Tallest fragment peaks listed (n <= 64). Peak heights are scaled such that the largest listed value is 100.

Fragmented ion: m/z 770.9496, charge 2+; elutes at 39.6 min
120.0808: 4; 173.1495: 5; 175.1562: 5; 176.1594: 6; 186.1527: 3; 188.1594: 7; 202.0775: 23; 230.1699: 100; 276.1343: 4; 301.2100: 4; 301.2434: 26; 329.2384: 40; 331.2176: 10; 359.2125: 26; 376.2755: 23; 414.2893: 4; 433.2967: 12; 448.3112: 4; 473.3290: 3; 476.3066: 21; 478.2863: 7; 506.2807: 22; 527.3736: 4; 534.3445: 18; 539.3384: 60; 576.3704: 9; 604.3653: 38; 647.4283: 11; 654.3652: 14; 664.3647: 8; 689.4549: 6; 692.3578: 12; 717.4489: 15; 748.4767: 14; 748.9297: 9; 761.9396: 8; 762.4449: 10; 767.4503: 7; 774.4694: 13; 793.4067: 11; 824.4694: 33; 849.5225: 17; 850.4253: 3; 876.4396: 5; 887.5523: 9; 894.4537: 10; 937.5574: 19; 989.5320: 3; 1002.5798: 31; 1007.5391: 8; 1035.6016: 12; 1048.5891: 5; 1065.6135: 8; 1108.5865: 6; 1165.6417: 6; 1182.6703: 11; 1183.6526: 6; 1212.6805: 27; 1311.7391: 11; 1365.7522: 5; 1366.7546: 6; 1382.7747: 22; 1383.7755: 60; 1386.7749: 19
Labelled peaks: 120.0808 -> immonium F; 230.1699 -> intact tag; 331.2176 -> a1+; 359.2125 -> b1+; 376.2755 -> y1+; 433.2967 -> y2+; 478.2863 -> a2+; 506.2807 -> b2+; 534.3445 -> y3+; 647.4283 -> y4+; 664.3647 -> a3+; 692.3578 -> b3+; 748.4767 -> y5+; 761.9396 -> precursor-H2O++; 762.4449 -> precursor-H2O++ 13C; 793.4067 -> b4+; 849.5225 -> y6+; 876.4396 -> b5-H2O+; 894.4537 -> b5+; 989.5320 -> b6-H2O+; 1007.5391 -> b6+; 1035.6016 -> y7+; 1108.5865 -> b7+; 1165.6417 -> y8-NH3+; 1182.6703 -> y8+
Top candidate: (+229.16)-EFWTTLTGK(+229.16)
Est. probability: 90%
Could also be: none
Formula: C67[13C]8H115N13[15N]2O19 | Intensity explained: 39% | Bonds covered: 8 of 8 | Observed mass: 1539.885 Da

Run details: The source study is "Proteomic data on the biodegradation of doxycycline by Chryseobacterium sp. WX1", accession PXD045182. Organism(s): Chryseobacterium sp. P567. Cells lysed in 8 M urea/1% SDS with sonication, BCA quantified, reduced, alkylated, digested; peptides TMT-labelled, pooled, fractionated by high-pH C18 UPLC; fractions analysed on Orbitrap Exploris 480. Enzymatic digestion was performed using trypsin. Mass spectrometer Orbitrap Exploris 480, fragmentation HCD.